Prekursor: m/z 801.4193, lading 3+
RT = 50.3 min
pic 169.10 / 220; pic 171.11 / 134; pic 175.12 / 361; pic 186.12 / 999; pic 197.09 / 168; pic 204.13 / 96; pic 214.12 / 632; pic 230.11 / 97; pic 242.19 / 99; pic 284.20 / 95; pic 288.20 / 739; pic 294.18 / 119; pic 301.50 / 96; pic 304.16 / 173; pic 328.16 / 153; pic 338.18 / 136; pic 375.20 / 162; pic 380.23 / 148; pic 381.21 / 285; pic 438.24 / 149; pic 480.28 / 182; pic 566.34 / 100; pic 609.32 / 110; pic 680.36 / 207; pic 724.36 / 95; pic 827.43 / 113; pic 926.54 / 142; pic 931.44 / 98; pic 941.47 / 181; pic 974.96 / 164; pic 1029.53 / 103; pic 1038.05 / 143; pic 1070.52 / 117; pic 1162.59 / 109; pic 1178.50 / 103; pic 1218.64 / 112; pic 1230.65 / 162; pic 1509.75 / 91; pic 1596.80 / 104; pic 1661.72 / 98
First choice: NVNPPK(cam)VSPLTQENFAEVSFK
Conf.: moderate, 70%
Observed mass: 2401.236 Da
Fragment assignments:
pic 169.10 / 220 "unassigned"; pic 171.11 / 134 "unassigned"; pic 175.12 / 361 "unassigned"; pic 186.12 / 999 "a2"; pic 197.09 / 168 "b2-NH3"; pic 204.13 / 96 "unassigned"; pic 214.12 / 632 "b2"; pic 230.11 / 97 "internal-TQ"; pic 242.19 / 99 "unassigned"; pic 284.20 / 95 "unassigned"; pic 288.20 / 739 "unassigned"; pic 294.18 / 119 "y2"; pic 301.50 / 96 "unassigned"; pic 304.16 / 173 "unassigned"; pic 328.16 / 153 "b3"; pic 338.18 / 136 "unassigned"; pic 375.20 / 162 "unassigned"; pic 380.23 / 148 "internal-PPK(cam)"; pic 381.21 / 285 "y3"; pic 438.24 / 149 "unassigned"; pic 480.28 / 182 "y4"; pic 566.34 / 100 "unassigned"; pic 609.32 / 110 "y5"; pic 680.36 / 207 "y6"; pic 724.36 / 95 "unassigned"; pic 827.43 / 113 "y7"; pic 926.54 / 142 "unassigned"; pic 931.44 / 98 "unassigned"; pic 941.47 / 181 "y8"; pic 974.96 / 164 "unassigned"; pic 1029.53 / 103 "y18-NH3(2+)"; pic 1038.05 / 143 "y18(2+)"; pic 1070.52 / 117 "y9"; pic 1162.59 / 109 "unassigned"; pic 1178.50 / 103 "unassigned"; pic 1218.64 / 112 "unassigned"; pic 1230.65 / 162 "unassigned"; pic 1509.75 / 91 "y13"; pic 1596.80 / 104 "y14"; pic 1661.72 / 98 "unassigned"

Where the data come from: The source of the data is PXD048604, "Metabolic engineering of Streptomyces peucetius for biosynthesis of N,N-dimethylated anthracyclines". Taxonomy: Streptomyces peucetius subsp. caesius. The peptides result from digestion with trypsin. Spectra were acquired by HCD fragmentation; the instrument was Q Exactive HF.